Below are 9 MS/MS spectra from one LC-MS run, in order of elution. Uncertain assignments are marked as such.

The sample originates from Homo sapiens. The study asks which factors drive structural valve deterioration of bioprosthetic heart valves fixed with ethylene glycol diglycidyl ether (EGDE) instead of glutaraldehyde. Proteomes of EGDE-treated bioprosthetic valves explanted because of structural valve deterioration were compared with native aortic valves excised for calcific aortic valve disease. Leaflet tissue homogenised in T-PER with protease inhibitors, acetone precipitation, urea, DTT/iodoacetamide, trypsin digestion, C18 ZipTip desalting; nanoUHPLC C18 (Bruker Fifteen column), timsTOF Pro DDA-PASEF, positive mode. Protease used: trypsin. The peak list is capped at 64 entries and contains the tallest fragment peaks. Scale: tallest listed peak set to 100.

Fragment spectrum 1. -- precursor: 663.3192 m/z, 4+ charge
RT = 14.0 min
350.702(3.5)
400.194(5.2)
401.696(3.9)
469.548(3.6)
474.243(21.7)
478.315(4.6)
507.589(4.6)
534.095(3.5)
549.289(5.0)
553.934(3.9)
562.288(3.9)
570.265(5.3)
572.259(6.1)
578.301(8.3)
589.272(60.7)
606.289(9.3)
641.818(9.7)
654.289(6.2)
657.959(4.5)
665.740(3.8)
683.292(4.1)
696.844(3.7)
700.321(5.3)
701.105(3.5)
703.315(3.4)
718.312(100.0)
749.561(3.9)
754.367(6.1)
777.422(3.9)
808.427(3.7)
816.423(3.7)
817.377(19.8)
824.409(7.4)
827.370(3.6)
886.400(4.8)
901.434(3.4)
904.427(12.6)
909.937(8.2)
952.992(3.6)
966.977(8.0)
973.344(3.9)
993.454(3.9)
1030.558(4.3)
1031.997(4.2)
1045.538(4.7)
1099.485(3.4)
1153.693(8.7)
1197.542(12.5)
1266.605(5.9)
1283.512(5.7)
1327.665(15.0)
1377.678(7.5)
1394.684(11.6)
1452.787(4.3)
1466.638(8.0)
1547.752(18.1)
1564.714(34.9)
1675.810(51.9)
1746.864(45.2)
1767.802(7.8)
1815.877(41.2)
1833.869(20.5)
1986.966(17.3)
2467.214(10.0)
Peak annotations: 474.24 y5 | 589.27 y6 +N(deam) | 718.31 y7 +E | 817.38 y8 +V | 904.43 y9 +S | 993.45 b10 | 1547.75 b16 | 1675.81 b17 +Q | 1746.86 b18 +A | 1833.87 b19 +S | 966.98 b20^2+ +V | 400.19 y4-NH3 | 886.40 y9-H2O | 1815.88 b19-H2O
Best candidate: AVVVHAGEDDLGRGGNQASVEN(deam)GNAGR (strong)
Calculated mass: 2649.2491 Da; Intensity explained: 56%; Measured neutral mass: 2649.248 Da

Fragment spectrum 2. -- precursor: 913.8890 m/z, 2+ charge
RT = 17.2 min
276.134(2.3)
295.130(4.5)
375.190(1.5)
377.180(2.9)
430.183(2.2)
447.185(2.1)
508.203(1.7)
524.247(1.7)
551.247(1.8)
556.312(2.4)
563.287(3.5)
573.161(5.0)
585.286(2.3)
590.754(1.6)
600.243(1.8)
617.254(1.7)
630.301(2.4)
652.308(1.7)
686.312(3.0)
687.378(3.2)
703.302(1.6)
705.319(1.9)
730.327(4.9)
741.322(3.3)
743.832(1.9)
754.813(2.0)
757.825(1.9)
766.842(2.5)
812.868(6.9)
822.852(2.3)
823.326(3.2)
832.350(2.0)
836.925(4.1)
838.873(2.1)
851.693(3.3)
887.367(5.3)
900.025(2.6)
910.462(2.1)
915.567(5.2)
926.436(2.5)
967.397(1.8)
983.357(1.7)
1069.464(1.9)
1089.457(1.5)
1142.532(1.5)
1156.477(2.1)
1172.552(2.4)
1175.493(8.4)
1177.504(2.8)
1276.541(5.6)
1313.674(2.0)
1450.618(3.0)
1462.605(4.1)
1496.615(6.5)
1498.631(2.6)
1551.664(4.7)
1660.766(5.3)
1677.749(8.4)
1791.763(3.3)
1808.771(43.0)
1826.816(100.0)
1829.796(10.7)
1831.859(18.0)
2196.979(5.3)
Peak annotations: 295.13 y2 +FE | 1175.49 y10 | 1276.54 y11 +T | 1450.62 y13 +SS | 1551.66 y14 +T | 276.13 b2 +QF | 377.18 b3 +T | 551.25 b5 +SS | 1172.55 b10 | 766.84 b14^2+ | 447.19 b4-NH3 | 757.83 b14-H2O^2+
Best candidate: QFTSSTSYNRGDSTFE (moderate)
Measured neutral mass: 1825.763 Da

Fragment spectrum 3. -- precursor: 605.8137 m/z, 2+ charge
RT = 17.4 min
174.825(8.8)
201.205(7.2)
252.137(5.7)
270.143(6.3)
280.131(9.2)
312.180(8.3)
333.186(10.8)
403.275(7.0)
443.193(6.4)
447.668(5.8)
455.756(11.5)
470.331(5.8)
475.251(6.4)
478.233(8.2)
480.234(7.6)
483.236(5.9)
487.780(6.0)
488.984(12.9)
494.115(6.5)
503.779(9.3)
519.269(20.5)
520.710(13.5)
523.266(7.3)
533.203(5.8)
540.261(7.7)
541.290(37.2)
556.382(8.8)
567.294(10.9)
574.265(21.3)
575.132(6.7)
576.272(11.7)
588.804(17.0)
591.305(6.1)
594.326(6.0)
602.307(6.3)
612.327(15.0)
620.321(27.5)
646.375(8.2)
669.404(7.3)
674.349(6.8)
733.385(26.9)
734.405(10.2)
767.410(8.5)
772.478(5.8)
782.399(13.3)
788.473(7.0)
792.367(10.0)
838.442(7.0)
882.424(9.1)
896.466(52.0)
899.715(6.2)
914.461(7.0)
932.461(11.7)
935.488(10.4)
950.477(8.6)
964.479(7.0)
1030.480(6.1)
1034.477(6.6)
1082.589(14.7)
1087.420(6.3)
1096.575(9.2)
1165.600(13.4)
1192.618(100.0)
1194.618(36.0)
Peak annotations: 333.19 y3 +ASR | 519.27 y4 +W | 620.32 y5 +T | 733.39 y6 +L | 896.47 y7 +Y | 541.29 y8^2+ +K(cam) | 478.23 b3 +EK(cam)Y | 591.31 b4 +L | 475.25 b7^2+ +TWA | 602.31 y5-H2O | 674.35 b5-H2O | 932.46 b7-NH3
Best candidate: EK(cam)YLTWASR (moderate) or (cam)-EKYLTWASR (very weak)
Measured neutral mass: 1209.613 Da

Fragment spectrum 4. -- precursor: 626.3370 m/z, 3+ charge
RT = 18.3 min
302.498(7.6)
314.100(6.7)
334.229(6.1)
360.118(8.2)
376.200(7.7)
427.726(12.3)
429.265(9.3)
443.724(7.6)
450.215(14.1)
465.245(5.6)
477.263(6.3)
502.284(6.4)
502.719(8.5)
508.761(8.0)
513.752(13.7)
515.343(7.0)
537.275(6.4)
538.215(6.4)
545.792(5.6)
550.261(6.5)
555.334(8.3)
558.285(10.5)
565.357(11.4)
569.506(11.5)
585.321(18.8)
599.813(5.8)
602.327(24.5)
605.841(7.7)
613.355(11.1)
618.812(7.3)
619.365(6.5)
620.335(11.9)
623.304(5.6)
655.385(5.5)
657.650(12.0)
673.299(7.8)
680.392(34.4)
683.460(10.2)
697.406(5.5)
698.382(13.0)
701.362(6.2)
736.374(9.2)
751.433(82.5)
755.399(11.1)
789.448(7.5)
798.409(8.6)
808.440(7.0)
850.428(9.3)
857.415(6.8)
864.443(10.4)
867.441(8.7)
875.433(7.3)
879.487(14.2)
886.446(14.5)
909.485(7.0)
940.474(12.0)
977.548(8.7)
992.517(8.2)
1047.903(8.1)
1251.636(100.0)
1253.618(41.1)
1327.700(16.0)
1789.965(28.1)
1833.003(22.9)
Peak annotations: 680.39 y6 | 751.43 y7 +A | 879.49 y8 +Q | 798.41 b7 | 867.44 b8-H2O | 620.34 p-H2O^3+
Best candidate: VLRENADSLQASLRPHA (moderate)
Measured neutral mass: 1875.989 Da

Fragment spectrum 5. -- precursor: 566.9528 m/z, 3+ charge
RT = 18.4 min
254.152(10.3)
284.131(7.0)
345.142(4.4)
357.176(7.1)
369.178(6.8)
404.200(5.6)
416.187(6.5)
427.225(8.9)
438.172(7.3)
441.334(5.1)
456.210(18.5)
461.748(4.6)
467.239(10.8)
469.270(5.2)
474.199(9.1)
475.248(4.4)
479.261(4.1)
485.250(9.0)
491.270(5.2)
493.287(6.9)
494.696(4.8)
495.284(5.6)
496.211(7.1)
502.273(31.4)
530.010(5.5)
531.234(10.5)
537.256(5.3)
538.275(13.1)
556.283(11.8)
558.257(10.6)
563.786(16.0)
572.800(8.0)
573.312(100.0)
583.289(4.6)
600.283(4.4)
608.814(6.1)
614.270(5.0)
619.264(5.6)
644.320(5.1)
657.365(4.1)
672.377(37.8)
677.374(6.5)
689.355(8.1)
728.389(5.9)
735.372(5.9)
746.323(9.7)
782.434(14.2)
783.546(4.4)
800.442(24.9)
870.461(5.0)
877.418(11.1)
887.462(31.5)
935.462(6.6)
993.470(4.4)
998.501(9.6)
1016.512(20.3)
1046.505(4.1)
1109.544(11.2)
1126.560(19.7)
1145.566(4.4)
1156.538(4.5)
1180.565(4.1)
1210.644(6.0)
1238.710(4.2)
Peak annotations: 502.27 y4 | 573.31 y5 +A | 672.38 y6 +V | 800.44 y7 +Q | 887.46 y8 +S | 998.50 y9 +E(-h2o) | 1126.56 y10 +Q | 563.79 y10^2+ | 467.24 y13^3+ +SSV | 485.25 y4-NH3 | 556.28 y5-NH3 | 1109.54 y10-NH3 | 369.18 b4-H2O | 456.21 b5-H2O | 1180.57 b12-NH3
Best candidate: DALSSVQE(-h2o)SQVAQQAR (very weak) or D(-h2o)ALSSVQESQVAQQAR (very weak) or DALS(-h2o)SVQESQVAQQAR (very weak) or DALSS(-h2o)VQESQVAQQAR (very weak)
Measured neutral mass: 1697.837 Da

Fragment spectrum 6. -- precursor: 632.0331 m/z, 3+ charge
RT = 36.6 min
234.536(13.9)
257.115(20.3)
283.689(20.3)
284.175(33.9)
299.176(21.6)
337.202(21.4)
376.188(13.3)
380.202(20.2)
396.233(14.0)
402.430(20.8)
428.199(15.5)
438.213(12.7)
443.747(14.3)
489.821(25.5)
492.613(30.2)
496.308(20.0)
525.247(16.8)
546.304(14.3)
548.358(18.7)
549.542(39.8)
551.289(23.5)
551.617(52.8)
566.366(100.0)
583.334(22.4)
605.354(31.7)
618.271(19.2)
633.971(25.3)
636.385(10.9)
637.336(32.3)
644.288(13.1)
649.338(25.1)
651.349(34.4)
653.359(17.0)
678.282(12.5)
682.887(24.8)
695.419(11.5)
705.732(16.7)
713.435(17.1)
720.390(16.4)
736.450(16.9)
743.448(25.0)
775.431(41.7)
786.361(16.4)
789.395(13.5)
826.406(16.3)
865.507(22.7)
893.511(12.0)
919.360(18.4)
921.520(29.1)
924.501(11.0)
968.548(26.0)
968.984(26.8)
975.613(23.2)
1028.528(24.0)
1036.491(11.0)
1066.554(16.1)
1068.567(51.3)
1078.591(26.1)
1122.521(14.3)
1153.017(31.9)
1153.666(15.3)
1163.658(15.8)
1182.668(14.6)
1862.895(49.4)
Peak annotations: 566.37 y5 | 283.69 y5^2+ | 713.44 y6 +F | 921.52 b10 | 1068.57 b11 +F | 1163.66 b12-H2O | 893.51 a10
Best candidate: APELLGGPSVFLFPPKPK (weak)
Measured neutral mass: 1893.077 Da

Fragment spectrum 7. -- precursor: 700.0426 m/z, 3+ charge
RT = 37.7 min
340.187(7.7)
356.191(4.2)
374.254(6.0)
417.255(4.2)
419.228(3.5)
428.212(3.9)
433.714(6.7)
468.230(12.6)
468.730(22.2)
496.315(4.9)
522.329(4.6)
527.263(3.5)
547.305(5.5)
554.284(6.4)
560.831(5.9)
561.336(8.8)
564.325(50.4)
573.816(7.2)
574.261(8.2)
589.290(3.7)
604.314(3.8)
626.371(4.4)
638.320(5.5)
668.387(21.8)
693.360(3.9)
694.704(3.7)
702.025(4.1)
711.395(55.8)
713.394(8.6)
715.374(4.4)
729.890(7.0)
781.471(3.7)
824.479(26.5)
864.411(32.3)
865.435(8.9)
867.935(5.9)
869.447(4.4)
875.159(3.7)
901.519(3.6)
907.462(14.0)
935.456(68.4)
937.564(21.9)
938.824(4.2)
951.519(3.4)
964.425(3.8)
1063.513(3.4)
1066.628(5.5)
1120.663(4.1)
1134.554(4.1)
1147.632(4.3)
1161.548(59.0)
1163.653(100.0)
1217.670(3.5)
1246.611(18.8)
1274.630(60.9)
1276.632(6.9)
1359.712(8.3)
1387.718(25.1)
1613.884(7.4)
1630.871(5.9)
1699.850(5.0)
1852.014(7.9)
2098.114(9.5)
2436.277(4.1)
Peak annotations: 417.26 y3 +AK(carb)R | 564.33 y4 +F | 711.40 y5 +F | 824.48 y6 +L | 937.56 y7 +L | 1163.65 y9 +PE | 554.28 b4 | 864.41 b6 +FY | 935.46 b7 +A | 468.23 b7^2+ | 1161.55 b9 +PE | 1274.63 b10 +L | 1387.72 b11 +L | 573.82 y9-NH3^2+ | 1217.67 y10-NH3 | 907.46 a7 | 2098.11 p | 340.19 internal PEL
Best candidate: RHPYFYAPELLFFAK(carb)R (strong)
Calculated mass: 2097.0949 Da; Intensity explained: 66%; Measured neutral mass: 2097.106 Da

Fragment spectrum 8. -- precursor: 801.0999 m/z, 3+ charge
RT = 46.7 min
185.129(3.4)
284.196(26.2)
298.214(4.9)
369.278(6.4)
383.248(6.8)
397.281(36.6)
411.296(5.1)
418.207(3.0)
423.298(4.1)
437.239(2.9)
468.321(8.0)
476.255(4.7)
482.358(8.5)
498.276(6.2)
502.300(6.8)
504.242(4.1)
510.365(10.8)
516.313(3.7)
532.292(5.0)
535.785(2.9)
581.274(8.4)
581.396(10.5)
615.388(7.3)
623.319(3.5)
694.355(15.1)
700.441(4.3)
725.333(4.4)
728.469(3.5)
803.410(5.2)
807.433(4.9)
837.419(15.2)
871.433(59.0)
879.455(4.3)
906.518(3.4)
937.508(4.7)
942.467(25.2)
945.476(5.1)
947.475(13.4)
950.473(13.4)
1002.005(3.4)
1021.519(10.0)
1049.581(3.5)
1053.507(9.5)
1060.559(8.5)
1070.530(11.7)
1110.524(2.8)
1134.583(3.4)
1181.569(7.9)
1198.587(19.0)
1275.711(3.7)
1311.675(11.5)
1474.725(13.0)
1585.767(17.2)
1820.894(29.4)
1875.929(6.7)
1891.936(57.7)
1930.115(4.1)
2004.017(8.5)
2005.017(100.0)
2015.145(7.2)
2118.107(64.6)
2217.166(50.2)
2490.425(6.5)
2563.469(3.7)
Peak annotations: no assignments
Best candidate: no reliable match
Measured neutral mass: 2400.278 Da

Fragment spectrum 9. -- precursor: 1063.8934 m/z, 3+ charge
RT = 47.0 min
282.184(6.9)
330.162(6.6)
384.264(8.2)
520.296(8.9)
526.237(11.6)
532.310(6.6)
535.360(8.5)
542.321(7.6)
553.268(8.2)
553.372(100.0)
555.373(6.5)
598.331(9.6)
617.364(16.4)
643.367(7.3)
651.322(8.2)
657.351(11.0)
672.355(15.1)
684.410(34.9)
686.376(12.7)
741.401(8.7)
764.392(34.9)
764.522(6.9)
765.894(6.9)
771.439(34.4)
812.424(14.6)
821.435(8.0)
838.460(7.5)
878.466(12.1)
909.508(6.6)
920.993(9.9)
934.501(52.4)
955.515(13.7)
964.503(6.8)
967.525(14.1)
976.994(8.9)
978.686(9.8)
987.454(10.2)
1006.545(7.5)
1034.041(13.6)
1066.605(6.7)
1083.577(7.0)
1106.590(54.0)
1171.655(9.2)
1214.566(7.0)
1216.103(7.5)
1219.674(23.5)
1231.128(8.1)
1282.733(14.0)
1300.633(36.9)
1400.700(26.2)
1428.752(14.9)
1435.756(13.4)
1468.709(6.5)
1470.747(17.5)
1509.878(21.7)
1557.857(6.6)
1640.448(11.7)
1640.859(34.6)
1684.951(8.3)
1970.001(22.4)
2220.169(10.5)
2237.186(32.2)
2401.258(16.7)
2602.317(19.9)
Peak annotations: 553.37 y5 | 684.41 y6 +M | 771.44 y7 +S | 934.50 y8 +Y | 1106.59 y10 +TA | 1219.67 y11 +I | 1435.76 y13 +SE | 542.32 b5 | 657.35 b6 +D | 1300.63 b12 | 1470.75 b14 +VA | 764.39 b15^2+ +G | 1640.86 b16 +I | 920.99 b18^2+ +LS | 1970.00 b19 +E | 812.42 b16-NH3^2+ | 976.99 b19-NH3^2+ | 1083.58 b21-H2O^2+ | 2237.19 b22-H2O | 2401.26 b23-NH3
Best candidate: TVIEVDERGTEAVAGILSEITAYSMPPVIK isolated at M+1 (strong)
Calculated mass: 3187.6686 Da; Intensity explained: 56%; Measured neutral mass: 3188.658 Da (M+1 peak)